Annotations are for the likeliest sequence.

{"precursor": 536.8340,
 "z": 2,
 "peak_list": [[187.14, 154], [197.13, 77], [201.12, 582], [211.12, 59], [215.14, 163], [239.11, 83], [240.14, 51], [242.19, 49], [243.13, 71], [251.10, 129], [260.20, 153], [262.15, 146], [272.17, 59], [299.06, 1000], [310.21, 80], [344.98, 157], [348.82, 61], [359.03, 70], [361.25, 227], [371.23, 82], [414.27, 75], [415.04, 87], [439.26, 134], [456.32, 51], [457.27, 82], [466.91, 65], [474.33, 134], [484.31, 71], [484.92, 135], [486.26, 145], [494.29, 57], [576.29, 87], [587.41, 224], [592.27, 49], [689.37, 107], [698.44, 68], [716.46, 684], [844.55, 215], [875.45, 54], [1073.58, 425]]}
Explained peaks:
260.20 → y2 +LK
361.25 → y3 +T
474.33 → y4 +L
587.41 → y5 +I
716.46 → y6 +E
844.55 → y7 +K
486.26 → b4
242.19 → y2-H2O
456.32 → y4-H2O
698.44 → y6-H2O
414.27 → y7-NH3++
201.12 → a2
371.23 → int LKE
457.27 → int EILT
484.31 → int LKEI
Top hit: DLKEILTLK
Confidence: 0.99
Also possible: none in contention
Chemical formula: C49H89N11O15; Intensity explained: 44%; Bonds covered: 6 of 8; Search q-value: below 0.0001; Protein's organism: Homo sapiens

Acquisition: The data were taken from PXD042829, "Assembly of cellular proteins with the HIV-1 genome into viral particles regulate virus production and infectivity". Species sampled: Homo sapiens. Sample conditions: strain: SupT1; material: Flag immunoprecipitate from cell lysate. The protease used was trypsin. Source instrument: Q Exactive. Multiply charged fragments may be listed at their singly charged m/z, since the data were charge-deconvoluted.